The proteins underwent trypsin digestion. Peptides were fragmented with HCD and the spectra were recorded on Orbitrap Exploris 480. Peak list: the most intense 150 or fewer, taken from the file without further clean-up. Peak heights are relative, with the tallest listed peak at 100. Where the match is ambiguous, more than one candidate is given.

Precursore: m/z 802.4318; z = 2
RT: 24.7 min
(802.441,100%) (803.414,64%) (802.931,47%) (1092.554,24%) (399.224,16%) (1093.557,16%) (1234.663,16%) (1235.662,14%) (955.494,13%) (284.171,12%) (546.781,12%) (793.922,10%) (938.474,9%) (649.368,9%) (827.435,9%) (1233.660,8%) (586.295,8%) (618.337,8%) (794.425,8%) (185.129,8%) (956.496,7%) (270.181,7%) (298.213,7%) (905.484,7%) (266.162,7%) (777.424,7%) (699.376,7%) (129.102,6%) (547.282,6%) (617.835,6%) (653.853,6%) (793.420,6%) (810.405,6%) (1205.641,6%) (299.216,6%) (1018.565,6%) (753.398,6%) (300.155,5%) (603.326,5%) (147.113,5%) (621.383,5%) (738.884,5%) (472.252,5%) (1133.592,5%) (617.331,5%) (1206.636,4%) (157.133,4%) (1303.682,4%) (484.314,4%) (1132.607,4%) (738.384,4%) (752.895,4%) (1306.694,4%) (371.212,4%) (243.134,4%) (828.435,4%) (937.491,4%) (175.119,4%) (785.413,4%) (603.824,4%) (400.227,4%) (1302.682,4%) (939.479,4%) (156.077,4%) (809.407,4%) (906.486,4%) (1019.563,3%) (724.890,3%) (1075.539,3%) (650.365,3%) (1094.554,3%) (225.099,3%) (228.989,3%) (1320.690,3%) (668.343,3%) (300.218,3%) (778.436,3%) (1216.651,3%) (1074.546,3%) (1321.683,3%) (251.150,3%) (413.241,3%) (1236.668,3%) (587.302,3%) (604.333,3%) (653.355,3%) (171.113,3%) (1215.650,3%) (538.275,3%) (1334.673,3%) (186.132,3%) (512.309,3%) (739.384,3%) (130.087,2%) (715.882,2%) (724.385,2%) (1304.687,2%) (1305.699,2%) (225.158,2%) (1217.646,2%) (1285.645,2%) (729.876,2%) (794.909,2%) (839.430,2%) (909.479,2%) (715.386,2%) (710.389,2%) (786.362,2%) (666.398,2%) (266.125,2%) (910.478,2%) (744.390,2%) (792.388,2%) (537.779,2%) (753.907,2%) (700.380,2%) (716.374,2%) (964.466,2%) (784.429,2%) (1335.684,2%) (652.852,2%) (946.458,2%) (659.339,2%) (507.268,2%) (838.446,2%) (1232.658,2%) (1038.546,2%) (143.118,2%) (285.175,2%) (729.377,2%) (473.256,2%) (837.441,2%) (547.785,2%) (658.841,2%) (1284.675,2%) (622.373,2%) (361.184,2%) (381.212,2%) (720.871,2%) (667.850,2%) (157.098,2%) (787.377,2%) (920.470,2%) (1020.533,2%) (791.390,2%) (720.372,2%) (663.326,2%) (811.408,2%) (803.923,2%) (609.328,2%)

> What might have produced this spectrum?
VGLEIHQQINTSHK 99%

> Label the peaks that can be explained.
a2 = 129.10, y1-NH3 = 130.09, GL-CO internal = 143.12, y1 = 147.11, b2 = 157.10, GL internal = 171.11, SH internal = 225.10, LE internal = 243.13, IH internal = 251.15, HQ internal = 266.13, y2-H2O = 266.16, b3 = 270.18, y2 = 284.17, y2 M+1 = 285.18, GLE internal = 300.16, b4-H2O = 381.21, b4 = 399.22, b4 M+1 = 400.23, GLEI internal = 413.24, y4 = 472.25, y4 M+1 = 473.26, a5 = 484.31, IHQQ internal = 507.27, b5 = 512.31, y9-H2O^2 = 537.78, y9-H2O^2 M+1 = 538.28, y9^2 = 546.78, y9^2 M+1 = 547.28, y9^2 M+2 = 547.79, y5 = 586.30, y5 M+1 = 587.30, y10^2 = 603.33, y10^2 M+1 = 603.82, b11^2 = 617.33, b11^2 M+1 = 617.84, b11^2 M+2 = 618.34, b6 = 649.37, y11-H2O^2 = 658.84, y11-H2O^2 M+1 = 659.34, y11^2 = 667.85, y6 = 699.38, y6 M+1 = 700.38, y12-H2O^2 = 715.39, y12-H2O^2 M+1 = 715.88, b13-H2O^2 = 720.37, b13-NH3^2 = 720.87, y12^2 = 724.39, y12^2 M+1 = 724.89, b13^2 = 729.38, b13^2 M+1 = 729.88, y13-NH3^2 = 744.39, y13^2 = 752.90, y13^2 M+1 = 753.40, b7 = 777.42, parent-H2O^2 = 793.42, parent-NH3^2 = 793.92, parent-NH3^2 M+1 = 794.43, y7-NH3 = 810.41, y7-NH3 M+1 = 811.41, y7 = 827.44, y7 M+1 = 828.44, b8 = 905.48, b8 M+1 = 906.49, y8-H2O = 937.49, y8-NH3 = 938.47, y8-NH3 M+1 = 939.48, y8 = 955.49, y8 M+1 = 956.50, b9 = 1018.57, b9 M+1 = 1019.56, y9-H2O = 1074.55, y9-NH3 = 1075.54, y9 = 1092.55, y9 M+1 = 1093.56, y9 M+2 = 1094.55, b10 = 1132.61, y10 = 1205.64, y10 M+1 = 1206.64, b11-H2O = 1215.65, b11-H2O M+1 = 1216.65, b11-H2O M+2 = 1217.65, b11 = 1233.66, b12-H2O = 1302.68, b12-H2O M+1 = 1303.68, b12-H2O M+2 = 1304.69, b12-H2O M+3 = 1305.70, b12 = 1320.69, b12 M+1 = 1321.68, y11 = 1334.67, y11 M+1 = 1335.68

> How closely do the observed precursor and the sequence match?
Error in ppm: +0.8 (calculated m/z 802.4312).

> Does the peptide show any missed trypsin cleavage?
Missed sites: 0.

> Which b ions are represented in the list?
b2, b3, b4, b5, b6, b7, b8, b9, b10, b11, b12 and b13.

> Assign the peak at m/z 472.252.
The identity of the m/z 472.252 peak is y4: the last 4 residues (TSHK), charge 1+.